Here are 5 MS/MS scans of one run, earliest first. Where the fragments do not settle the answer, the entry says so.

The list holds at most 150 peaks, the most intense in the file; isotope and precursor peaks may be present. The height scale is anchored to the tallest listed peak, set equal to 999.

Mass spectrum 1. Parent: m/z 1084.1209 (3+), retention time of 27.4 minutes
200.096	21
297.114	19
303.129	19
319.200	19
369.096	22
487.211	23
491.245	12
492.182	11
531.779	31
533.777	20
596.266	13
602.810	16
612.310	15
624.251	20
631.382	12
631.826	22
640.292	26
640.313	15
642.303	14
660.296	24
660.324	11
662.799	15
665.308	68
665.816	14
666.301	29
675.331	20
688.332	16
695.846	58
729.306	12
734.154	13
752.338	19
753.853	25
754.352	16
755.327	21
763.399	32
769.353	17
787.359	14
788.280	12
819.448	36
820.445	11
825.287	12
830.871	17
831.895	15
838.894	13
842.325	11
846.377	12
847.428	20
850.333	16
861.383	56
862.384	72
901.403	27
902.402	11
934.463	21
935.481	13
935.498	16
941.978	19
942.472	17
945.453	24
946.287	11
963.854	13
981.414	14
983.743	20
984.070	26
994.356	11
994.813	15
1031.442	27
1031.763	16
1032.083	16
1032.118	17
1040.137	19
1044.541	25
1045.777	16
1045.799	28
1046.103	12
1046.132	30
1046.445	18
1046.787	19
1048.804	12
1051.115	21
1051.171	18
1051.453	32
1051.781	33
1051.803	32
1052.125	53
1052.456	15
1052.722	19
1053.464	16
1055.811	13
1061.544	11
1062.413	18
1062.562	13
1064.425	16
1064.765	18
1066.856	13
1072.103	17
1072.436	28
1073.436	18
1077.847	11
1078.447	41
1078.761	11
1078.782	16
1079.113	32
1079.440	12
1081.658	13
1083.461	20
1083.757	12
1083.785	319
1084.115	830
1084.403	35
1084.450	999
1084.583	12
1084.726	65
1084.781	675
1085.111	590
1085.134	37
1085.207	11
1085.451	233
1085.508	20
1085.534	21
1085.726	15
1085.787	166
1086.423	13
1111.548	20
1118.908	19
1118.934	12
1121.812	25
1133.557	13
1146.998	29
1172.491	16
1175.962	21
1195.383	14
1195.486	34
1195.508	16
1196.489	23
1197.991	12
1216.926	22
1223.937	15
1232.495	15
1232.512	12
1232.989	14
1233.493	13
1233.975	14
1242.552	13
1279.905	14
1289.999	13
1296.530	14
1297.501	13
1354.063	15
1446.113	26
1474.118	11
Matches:
- GTGSGGQLQDLDC[Carbamidomethyl]SSS[Phospho]DDEGAAQNSTKPSATK as its M+1 isotope | 20%
- GTGSGGQLQDLDC[Carbamidomethyl]SS[Phospho]SDDEGAAQNSTKPSATK as its M+1 isotope | 15%
- GTGSGGQLQDLDC[Carbamidomethyl]S[Phospho]SSDDEGAAQNSTKPSATK as its M+1 isotope | 10%
- GTGSGGQLQDLDC[Carbamidomethyl]SSSDDEGAAQNS[Phospho]TKPSATK as its M+1 isotope | 5%
The doubt is over which residue is modified.
Ions assigned, taking the likeliest candidate: b(4)+ = 303.129, y(3)+ = 319.200, y(6)+ = 631.382, b(8)-H2O+ = 640.313, b(9)-NH3+ = 769.353, y(8)+ = 819.448, y(8)+ isotope = 820.445, b(10)+ = 901.403, b(10)+ isotope = 902.402, y(10)-NH3+ = 1044.541, prec-H3PO4+++ = 1051.115, prec-H3PO4+++ isotope = 1051.453, prec-H3PO4+++ 2nd isotope = 1051.781, prec-H3PO4+++ 3rd isotope = 1052.125, y(10)+ = 1061.544, prec+++ = 1083.785, prec+++ isotope = 1084.115, prec+++ 2nd isotope = 1084.450, prec+++ 3rd isotope = 1084.781, y(23)++ = 1232.495, y(23)++ isotope = 1232.989, y(23)++ 2nd isotope = 1233.493, y(24)++ = 1296.530, y(28)++ = 1474.118

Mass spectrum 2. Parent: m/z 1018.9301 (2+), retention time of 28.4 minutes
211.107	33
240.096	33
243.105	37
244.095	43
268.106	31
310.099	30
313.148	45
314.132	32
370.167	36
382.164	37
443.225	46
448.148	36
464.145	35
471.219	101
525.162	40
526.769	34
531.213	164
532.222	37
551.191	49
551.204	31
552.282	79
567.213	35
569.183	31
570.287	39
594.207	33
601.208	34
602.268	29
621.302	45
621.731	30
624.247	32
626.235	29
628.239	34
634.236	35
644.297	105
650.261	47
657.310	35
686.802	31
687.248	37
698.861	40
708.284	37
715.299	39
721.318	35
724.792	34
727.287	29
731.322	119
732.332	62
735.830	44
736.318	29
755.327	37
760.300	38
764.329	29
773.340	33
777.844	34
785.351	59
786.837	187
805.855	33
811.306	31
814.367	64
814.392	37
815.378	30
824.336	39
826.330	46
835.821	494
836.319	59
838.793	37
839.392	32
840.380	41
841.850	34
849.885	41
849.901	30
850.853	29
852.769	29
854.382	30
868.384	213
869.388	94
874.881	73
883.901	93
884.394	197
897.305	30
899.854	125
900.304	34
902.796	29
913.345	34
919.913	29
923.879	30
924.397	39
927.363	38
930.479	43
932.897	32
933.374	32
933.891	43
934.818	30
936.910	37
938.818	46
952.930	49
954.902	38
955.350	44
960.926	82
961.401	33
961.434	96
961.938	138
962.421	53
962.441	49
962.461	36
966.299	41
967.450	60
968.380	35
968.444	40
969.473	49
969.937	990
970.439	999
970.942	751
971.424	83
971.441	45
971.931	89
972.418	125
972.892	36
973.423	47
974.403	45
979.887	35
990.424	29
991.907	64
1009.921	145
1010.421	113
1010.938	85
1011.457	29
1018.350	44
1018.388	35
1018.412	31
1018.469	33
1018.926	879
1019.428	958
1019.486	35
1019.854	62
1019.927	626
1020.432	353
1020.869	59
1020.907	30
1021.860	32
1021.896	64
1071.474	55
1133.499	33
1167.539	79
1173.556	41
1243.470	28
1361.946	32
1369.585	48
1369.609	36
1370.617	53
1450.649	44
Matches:
- TAS[Phospho]AGTVSDAEVHSISNSSH | 40%
- TASAGT[Phospho]VSDAEVHSISNSSH | 40%
- T[Phospho]ASAGTVSDAEVHSISNSSH | 15%
The doubt is over which residue is modified.
Ions assigned, taking the likeliest candidate: y(2)+ = 243.105, b(4)-H3PO4+ = 313.148, b(5)-H3PO4+ = 370.167, b(6)-H3PO4+ = 471.219, y(5)+ = 531.213, b(6)-H2O+ = 551.191, b(6)+ = 569.183, b(7)-H3PO4+ = 570.287, y(6)+ = 644.297, b(7)-H2O+ = 650.261, b(8)-H3PO4+ = 657.310, y(7)+ = 731.322, y(15)++ = 785.351, y(17)-H2O++ = 840.380, y(8)+ = 868.384, y(8)+ isotope = 869.388, y(18)-H3PO4++ = 883.901, y(18)-H3PO4++ isotope = 884.394, y(18)-H2O++ = 923.879, y(18)++ = 932.897, y(9)+ = 967.450, prec-H3PO4++ = 969.937, prec-H3PO4++ isotope = 970.439, prec-H3PO4++ 2nd isotope = 970.942, prec-H3PO4++ 3rd isotope = 971.441, b(11)-H3PO4+ = 972.418, b(11)-H3PO4+ isotope = 973.423, prec-H2O++ = 1009.921, prec-H2O++ isotope = 1010.421, prec++ = 1018.926, prec++ isotope = 1019.428, prec++ 2nd isotope = 1019.927, prec++ 3rd isotope = 1020.432, b(12)-H3PO4+ = 1071.474, y(11)+ = 1167.539, y(13)+ = 1369.609, y(13)+ isotope = 1370.617, y(14)-H2O+ = 1450.649

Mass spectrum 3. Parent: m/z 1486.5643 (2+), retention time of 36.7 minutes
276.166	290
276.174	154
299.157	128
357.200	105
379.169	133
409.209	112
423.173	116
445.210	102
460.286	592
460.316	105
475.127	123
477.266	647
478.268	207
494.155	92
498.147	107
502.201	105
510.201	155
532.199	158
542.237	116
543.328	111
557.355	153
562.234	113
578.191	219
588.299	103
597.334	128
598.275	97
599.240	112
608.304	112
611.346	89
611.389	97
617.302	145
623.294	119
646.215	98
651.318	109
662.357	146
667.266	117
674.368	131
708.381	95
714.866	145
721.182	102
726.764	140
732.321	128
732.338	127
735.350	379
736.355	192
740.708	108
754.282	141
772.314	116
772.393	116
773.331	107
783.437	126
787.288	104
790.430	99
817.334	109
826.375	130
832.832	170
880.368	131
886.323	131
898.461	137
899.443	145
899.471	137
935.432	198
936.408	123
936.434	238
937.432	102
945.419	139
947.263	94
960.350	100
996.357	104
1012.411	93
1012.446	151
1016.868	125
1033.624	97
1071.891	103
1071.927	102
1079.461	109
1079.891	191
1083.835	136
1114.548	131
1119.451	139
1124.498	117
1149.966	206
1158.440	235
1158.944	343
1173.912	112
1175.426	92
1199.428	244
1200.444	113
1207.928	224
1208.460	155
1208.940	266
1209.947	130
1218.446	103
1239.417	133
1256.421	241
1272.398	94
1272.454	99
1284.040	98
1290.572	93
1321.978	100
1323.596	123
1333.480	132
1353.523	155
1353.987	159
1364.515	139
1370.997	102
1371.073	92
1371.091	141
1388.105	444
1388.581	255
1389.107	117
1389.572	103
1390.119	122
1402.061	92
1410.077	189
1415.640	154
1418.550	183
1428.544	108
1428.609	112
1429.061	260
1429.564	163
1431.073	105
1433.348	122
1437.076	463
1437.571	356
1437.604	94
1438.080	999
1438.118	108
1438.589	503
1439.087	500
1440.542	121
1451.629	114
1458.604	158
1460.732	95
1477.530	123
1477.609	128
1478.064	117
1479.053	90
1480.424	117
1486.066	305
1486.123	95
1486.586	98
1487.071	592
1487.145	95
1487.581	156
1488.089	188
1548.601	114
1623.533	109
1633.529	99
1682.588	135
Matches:
- ALFKPPEDSQDDES[Phospho]DS[Phospho]DAEEEQTTK as its M+1 isotope | 40%
- ALFKPPEDS[Phospho]QDDES[Phospho]DSDAEEEQTTK as its M+1 isotope | 10%
- ALFKPPEDS[Phospho]QDDESDS[Phospho]DAEEEQTTK as its M+1 isotope | 5%
The doubt is over which residue is modified.
Ions assigned, taking the likeliest candidate: b(4)+ = 460.286, y(4)+ = 477.266, y(4)+ isotope = 478.268, y(5)-H2O+ = 588.299, y(6)+ = 735.350, y(6)+ isotope = 736.355, b(7)+ = 783.437, b(8)+ = 898.461, b(8)+ isotope = 899.471, y(8)+ = 935.432, y(8)+ isotope = 936.434, y(8)+ 2nd isotope = 937.432, y(10)-H2O+ = 1199.428, b(21)-NH3++ = 1239.417, y(21)++ = 1256.421, b(23)-NH3++ = 1353.987, prec-H3PO4++ = 1437.076, prec-H3PO4++ isotope = 1437.571, prec-H3PO4++ 2nd isotope = 1438.080, prec-H3PO4++ 3rd isotope = 1438.589, prec-NH3++ = 1477.530, prec++ = 1486.066

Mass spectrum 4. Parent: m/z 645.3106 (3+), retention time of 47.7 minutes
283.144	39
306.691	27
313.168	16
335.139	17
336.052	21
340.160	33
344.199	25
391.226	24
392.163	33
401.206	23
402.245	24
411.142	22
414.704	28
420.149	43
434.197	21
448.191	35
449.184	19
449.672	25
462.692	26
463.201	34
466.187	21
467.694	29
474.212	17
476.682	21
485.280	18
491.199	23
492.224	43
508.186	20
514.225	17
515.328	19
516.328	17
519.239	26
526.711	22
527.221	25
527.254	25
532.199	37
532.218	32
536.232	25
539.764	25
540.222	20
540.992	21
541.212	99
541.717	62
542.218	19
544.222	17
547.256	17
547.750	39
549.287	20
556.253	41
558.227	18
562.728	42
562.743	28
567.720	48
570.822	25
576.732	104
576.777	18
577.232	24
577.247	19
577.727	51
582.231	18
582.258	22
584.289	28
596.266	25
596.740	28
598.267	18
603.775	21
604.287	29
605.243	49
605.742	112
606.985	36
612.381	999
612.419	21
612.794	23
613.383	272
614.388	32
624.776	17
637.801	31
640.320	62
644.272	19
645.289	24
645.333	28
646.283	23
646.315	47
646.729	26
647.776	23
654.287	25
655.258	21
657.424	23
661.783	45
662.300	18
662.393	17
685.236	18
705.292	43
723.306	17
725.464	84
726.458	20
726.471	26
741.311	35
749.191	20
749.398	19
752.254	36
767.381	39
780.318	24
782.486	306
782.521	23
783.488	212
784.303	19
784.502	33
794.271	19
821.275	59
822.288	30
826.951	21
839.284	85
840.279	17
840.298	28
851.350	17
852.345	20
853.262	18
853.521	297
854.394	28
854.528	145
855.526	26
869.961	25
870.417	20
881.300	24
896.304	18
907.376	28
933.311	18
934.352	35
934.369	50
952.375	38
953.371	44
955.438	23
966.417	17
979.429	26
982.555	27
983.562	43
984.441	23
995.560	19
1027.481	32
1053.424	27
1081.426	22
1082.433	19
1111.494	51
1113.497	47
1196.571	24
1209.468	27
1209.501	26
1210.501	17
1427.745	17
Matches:
- PS[Phospho]SREDSLEAGLPLQVR | 60%
- PSS[Phospho]REDSLEAGLPLQVR | 40%
The doubt is over which residue is modified.
Ions assigned, taking the likeliest candidate: y(5)++ = 306.691, y(3)+ = 402.245, b(7)-H2O++ = 411.142, b(7)++ = 420.149, b(8)-H2O++ = 467.694, b(8)++ = 476.682, b(9)-H3PO4++ = 492.224, b(4)+ = 508.186, y(4)+ = 515.328, b(9)-H2O++ = 532.199, b(9)++ = 541.212, b(9)++ isotope = 541.717, b(9)++ 2nd isotope = 542.218, b(11)-H3PO4++ = 556.253, b(10)-H2O++ = 567.720, b(10)++ = 576.732, b(10)++ isotope = 577.232, b(11)++ = 605.243, y(5)+ = 612.381, b(12)-H3PO4++ = 612.794, y(5)+ isotope = 613.383, y(5)+ 2nd isotope = 614.388, b(6)-H3PO4+ = 654.287, b(12)++ = 661.783, y(6)+ = 725.464, y(6)+ isotope = 726.471, b(7)-H3PO4+ = 741.311, b(6)+ = 752.254, y(7)+ = 782.486, y(7)+ isotope = 783.488, b(7)-H2O+ = 821.275, b(7)+ = 839.284, y(8)+ = 853.521, b(8)-H3PO4+ = 854.394, y(8)+ isotope = 854.528, y(8)+ 2nd isotope = 855.526, y(16)-H3PO4++ = 869.961, b(8)-H2O+ = 934.369, b(8)+ = 952.375, b(8)+ isotope = 953.371, y(9)+ = 982.555, a(9)+ = 1053.424, b(9)+ = 1081.426, b(9)+ isotope = 1082.433, b(11)-H3PO4+ = 1111.494, b(11)+ = 1209.468

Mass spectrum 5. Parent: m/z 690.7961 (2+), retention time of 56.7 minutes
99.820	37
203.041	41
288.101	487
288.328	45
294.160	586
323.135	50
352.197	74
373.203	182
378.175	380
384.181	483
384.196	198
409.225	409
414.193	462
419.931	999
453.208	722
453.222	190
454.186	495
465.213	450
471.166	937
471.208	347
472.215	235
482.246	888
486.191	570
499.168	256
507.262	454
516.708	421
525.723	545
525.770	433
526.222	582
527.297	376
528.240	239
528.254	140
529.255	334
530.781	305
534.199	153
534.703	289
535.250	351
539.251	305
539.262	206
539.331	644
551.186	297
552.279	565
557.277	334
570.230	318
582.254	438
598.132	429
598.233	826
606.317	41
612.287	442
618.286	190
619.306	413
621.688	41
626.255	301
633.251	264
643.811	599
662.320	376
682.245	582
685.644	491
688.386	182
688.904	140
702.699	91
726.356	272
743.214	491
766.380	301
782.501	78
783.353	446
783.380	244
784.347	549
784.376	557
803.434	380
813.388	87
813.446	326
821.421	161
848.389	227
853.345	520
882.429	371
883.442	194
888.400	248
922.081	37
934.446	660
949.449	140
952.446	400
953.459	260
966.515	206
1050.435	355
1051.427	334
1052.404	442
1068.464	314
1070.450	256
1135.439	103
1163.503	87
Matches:
- MS[Phospho]SLVGPTQSFF | 30%
- MSS[Phospho]LVGPTQSFF | 30%
The doubt is over which residue is modified.
Ions assigned, taking the likeliest candidate: b(3)-H3PO4+ = 288.101, b(4)+ = 499.168, y(4)+ = 528.240, b(6)-H3PO4+ = 557.277, b(5)+ = 598.233, y(6)+ = 726.356, y(7)+ = 783.380, b(8)+ = 853.345, y(8)+ = 882.429, b(10)-H2O+ = 1050.435, b(10)+ = 1068.464

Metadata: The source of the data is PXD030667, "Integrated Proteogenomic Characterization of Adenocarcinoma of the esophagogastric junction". The sample is from Homo sapiens. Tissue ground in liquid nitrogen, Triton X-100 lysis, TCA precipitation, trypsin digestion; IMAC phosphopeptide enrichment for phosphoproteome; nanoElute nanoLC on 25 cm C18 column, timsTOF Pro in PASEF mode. The protease here was trypsin.